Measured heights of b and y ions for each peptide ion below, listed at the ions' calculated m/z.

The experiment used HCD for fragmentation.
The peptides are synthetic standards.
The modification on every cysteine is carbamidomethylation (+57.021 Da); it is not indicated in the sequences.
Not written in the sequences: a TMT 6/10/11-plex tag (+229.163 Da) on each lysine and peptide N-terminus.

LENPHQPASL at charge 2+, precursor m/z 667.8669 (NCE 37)
[110.071:8] (imm H),
[132.102:2] (y1),
[219.134:16] (y2),
[290.171:6] (y3),
[343.254:7] (b1),
[387.224:33] (y4),
[410.729:38] (b5^2),
[472.297:21] (b2),
[474.759:74] (b6^2),
[515.282:3] (y5),
[523.285:4] (b7^2),
[558.804:6] (b8^2),
[586.340:100] (b3),
[602.320:1] (b9^2),
[683.393:18] (b4),
[749.394:1] (y7),
[820.451:39] (b5),
[948.510:19] (b6)

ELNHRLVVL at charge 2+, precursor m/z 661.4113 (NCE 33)
[231.170:7] (y2),
[359.213:28] (b1),
[440.254:34] (b5^2),
[472.297:8] (b2),
[496.796:20] (b6^2),
[546.330:69] (b7^2),
[586.340:13] (b3),
[595.864:100] (b8^2),
[599.424:5] (y5),
[723.399:8] (b4),
[736.483:9] (y6),
[850.526:10] (y7),
[963.610:20] (y8)

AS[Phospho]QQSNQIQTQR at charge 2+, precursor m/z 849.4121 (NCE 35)
[175.119:79] (y1),
[301.207:100] (b1),
[303.178:23] (y2),
[404.225:34] (y3),
[468.206:16] (b2),
[532.284:38] (y4),
[645.368:21] (y5),
[724.323:21] (b4),
[773.426:26] (y6),
[887.469:18] (y7),
[925.398:8] (b6),
[974.501:43] (y8),
[1053.456:17] (b7),
[1102.560:23] (y9),
[1166.540:9] (b8),
[1230.619:40] (y10)

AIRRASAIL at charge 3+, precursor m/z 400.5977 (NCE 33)
[132.102:88] (y1),
[245.186:10] (y2),
[285.700:5] (b3^2),
[301.207:5] (b1),
[363.750:7] (b4^2),
[399.269:2] (b5^2),
[414.291:2] (b2),
[442.785:37] (b6^2),
[478.304:100] (b7^2),
[534.846:24] (b8^2),
[630.393:2] (y6)

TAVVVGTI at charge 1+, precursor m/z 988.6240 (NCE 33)
[331.218:14] (b1),
[402.255:43] (b2),
[501.323:94] (b3),
[600.392:100] (b4),
[699.460:47] (b5),
[756.482:17] (b6),
[857.529:10] (b7)

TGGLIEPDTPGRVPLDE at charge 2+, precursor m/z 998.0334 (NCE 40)
[148.060:2] (y1),
[263.087:8] (y2),
[331.218:37] (b1),
[376.171:4] (y3),
[388.239:21] (b2),
[445.261:72] (b3),
[473.224:30] (y4),
[558.345:100] (b4),
[572.293:4] (y5),
[671.429:48] (b5),
[712.391:16] (b12^2),
[728.394:3] (y6),
[761.925:1] (b13^2),
[785.415:4] (y7),
[800.472:53] (b6),
[810.451:6] (b14^2),
[866.993:2] (b15^2),
[882.468:15] (y8),
[897.524:2] (b7),
[924.507:8] (b16^2),
[983.516:40] (y9),
[1012.551:27] (b8),
[1098.543:1] (y10),
[1113.599:6] (b9),
[1195.595:14] (y11),
[1324.638:1] (y12)

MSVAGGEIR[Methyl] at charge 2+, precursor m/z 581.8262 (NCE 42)
[189.135:100] (y1),
[302.219:81] (y2),
[361.211:27] (b1),
[448.243:27] (b2),
[545.304:6] (y5),
[547.311:19] (b3),
[616.341:9] (y6),
[618.348:13] (b4),
[675.370:7] (b5),
[715.410:6] (y7),
[732.391:16] (b6),
[802.442:11] (y8),
[861.434:17] (b7),
[974.518:3] (b8)

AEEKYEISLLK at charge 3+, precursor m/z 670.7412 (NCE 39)
[301.207:18] (b1),
[376.276:70] (y1),
[430.250:21] (b2),
[458.779:18] (b4^2),
[489.360:40] (y2),
[540.310:17] (b5^2),
[559.292:18] (b3),
[602.444:22] (y3),
[604.832:100] (b6^2),
[661.374:28] (b7^2),
[689.476:49] (y4),
[704.890:45] (b8^2),
[726.466:11] (y8^2),
[761.432:28] (b9^2),
[790.987:8] (y9^2),
[802.560:22] (y5),
[817.974:11] (b10^2),
[855.508:8] (y10^2),
[916.550:3] (b4),
[931.603:10] (y6),
[1079.614:2] (b5),
[1094.666:8] (y7),
[1208.656:5] (b6),
[1321.740:2] (b7),
[1408.772:2] (b8)

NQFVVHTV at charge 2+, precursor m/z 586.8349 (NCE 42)
[110.071:100] (imm H),
[219.134:4] (y2),
[344.213:8] (b1),
[356.193:5] (y3),
[472.272:37] (b2),
[619.340:40] (b3),
[718.409:31] (b4),
[817.477:10] (b5)

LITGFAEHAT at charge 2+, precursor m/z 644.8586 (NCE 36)
[120.066:2] (y1),
[191.103:2] (y2),
[328.162:20] (y3),
[343.254:18] (b1),
[456.338:18] (b2),
[457.204:2] (y4),
[549.811:49] (b8^2),
[557.386:10] (b3),
[585.329:12] (b9^2),
[614.407:26] (b4),
[761.476:39] (b5),
[832.513:41] (b6),
[961.556:100] (b7)